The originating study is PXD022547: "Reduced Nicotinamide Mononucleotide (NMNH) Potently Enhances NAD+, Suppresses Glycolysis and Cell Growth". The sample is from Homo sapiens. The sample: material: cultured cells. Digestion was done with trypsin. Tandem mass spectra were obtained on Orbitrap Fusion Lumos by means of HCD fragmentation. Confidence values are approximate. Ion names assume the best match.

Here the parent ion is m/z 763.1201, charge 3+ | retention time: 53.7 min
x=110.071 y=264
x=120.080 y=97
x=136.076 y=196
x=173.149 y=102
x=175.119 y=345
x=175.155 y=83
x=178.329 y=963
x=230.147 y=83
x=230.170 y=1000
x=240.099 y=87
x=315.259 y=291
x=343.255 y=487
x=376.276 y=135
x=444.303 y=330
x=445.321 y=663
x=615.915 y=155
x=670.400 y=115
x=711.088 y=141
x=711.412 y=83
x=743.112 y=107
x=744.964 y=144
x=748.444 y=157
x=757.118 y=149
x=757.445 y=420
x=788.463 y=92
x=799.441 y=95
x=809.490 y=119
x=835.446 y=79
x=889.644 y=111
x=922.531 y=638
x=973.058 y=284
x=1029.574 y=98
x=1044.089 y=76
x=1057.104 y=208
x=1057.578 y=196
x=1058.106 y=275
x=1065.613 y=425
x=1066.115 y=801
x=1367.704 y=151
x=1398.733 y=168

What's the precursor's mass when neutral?
2286.338 Da, where the mass equals 3 times (m/z − 1.00728).

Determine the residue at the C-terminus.
Arginine (R)

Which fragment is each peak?
175.119 y1 +R, 889.644 y3 +K(tmt)K(tmt), 445.321 y3 2+, 615.915 y6 2+ +ILN(deam), 744.964 y8 2+ +EE, 809.490 y9 2+ +E, 922.531 y11 2+ +PE, 973.058 y12 2+ +T, 343.255 b1 +(tmt)-L, 444.303 b2 +T, 670.400 b4 +PE, 799.441 b5 +E, 1398.733 b10, 315.259 a1, 757.118 p-H2O 3+, 757.445 p-NH3 3+, 230.170 intact tag

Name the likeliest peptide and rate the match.
(tmt)-LTPEEEEILN(deam)K(tmt)K(tmt)R [99%]

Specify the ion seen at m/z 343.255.
m/z 343.255, ion b1, the first residue (L), charge 1+.

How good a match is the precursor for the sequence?
The m/z calculates to 763.1207, so the error is -0.8 ppm.

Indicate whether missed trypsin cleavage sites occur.
2 missed, following K11 and K12.

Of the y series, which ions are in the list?
y1, y3, y6, y8, y9, y11 and y12.